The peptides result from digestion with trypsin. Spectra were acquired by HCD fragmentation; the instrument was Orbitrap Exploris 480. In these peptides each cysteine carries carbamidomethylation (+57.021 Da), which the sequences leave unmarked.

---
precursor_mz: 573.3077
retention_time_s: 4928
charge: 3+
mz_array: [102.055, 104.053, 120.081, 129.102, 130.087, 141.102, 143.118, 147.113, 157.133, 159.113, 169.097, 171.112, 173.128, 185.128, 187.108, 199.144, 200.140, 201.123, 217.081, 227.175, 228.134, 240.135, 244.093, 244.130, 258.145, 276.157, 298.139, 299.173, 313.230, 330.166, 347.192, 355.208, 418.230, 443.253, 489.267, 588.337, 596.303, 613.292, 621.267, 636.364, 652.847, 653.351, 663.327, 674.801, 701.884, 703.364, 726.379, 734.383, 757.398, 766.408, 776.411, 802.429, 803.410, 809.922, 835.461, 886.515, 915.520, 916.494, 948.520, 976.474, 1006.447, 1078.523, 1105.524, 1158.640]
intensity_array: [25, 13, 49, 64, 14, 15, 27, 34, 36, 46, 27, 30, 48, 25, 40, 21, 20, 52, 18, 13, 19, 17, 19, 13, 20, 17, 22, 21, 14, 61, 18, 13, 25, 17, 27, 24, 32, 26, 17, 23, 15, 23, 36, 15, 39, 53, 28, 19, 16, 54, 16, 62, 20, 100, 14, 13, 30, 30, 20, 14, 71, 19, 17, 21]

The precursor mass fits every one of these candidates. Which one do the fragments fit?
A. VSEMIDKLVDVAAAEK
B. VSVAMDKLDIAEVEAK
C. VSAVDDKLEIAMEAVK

The answer is A, VSEMIDKLVDVAAAEK. Matched b and y ions stand at 15 for A, 5 for B and 6 for C.

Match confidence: firm, 99%
What each peak is:
- y1, 147.11
- y2, 276.16
- y3, 347.19
- y4, 418.23
- y5, 489.27
- y6, 588.34
- y7, 703.36
- y8, 802.43
- y9, 915.52
- y11, 1158.64
- y12++, 636.36
- y13++, 701.88
- y14++, 766.41
- y15++, 809.92
- b2, 187.11
- y1-H2O, 129.10
- y1-NH3, 130.09
- y2-H2O, 258.15
- y3-NH3, 330.17
- y14-H2O++, 757.40
- b2-H2O, 169.10
- b3-H2O, 298.14
- a2, 159.11
- VA-CO internal, 143.12
- VA internal, 171.11
- SE internal, 217.08
- DK internal, 244.13
- Imm-E, 102.06
- Imm-M, 104.05